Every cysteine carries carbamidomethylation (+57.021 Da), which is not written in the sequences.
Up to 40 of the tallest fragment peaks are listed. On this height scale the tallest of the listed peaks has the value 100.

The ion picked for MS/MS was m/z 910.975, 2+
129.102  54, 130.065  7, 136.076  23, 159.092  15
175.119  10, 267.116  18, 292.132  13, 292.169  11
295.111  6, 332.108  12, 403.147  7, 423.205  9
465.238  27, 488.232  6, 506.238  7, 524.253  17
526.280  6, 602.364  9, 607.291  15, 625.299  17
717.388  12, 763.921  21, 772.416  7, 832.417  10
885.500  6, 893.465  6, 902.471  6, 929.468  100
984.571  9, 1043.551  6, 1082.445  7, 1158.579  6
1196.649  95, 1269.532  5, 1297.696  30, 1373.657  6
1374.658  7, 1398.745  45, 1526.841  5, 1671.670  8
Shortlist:
- MYKTTPDVIFVFGFR - 99%
Elemental formula: C88H129N19O21S
Theoretical neutral mass: 1819.9331 Da
Backbone bonds with an ion: 9 of 14
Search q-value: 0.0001
Precursor neutral mass: 1819.935 Da
Stretches of unproven order: M1-Y2, P6-D7, F10-V11, F12-F14
Marked peaks:
136.08,imm Y
175.12,y(1)+
267.12,a(2)+
292.17,int. YK
295.11,b(2)+
423.21,b(3)+
506.24,b(4)-H2O+
524.25,b(4)+
526.28,y(4)+
607.29,b(5)-H2O+
625.30,b(5)+
763.92,y(13)++
772.42,y(6)+
885.50,y(7)+
902.47,p-NH3++
984.57,y(8)+
1196.65,y(10)+
1297.70,y(11)+
1398.75,y(12)+
1526.84,y(13)+

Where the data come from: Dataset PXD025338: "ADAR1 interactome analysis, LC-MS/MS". Derived from Homo sapiens. Cleaved with trypsin. Precursors were fragmented using HCD; instrument: Q Exactive.